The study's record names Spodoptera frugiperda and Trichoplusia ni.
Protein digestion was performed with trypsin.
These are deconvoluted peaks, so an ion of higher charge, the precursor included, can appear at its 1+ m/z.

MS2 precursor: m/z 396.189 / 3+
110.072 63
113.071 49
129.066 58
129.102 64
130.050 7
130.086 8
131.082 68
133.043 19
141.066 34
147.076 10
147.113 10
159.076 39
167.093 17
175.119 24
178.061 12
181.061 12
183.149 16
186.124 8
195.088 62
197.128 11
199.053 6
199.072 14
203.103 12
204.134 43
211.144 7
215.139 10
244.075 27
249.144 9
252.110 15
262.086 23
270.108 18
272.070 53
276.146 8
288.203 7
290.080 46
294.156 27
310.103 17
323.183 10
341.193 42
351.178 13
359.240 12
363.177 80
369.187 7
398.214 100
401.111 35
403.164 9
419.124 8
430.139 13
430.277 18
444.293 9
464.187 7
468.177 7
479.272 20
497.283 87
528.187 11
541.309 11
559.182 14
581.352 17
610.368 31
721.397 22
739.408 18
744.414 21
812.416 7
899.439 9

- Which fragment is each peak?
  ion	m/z
y1 +K	147.11
y2 +G	204.13
y3 +H	341.19
y4 +G	398.21
y5 +V	497.28
y5^2+	249.14
y6 +I	610.37
y7 +E	739.41
y8 +C[Carbamidomethyl]	899.44
b2 +GT	159.08
y1-H2O	129.10
y1-NH3	130.09
y2-H2O	186.12
y3-H2O	323.18
y7-H2O	721.40
b2-H2O	141.07
b3-H2O	270.11
b4-H2O	430.14
b5-H2O	559.18
a2	131.08
internal GHG	252.11
internal VGH	294.16
internal VGHG	351.18
internal EC[Carbamidomethyl]E-H2O	401.11
internal C[Carbamidomethyl]EI	403.16
internal EC[Carbamidomethyl]E	419.12
Imm-H	110.07
Imm-C(cam)	133.04

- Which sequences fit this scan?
  1. GTEC[Carbamidomethyl]EIVGHGK (0.99)

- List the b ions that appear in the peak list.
  b2.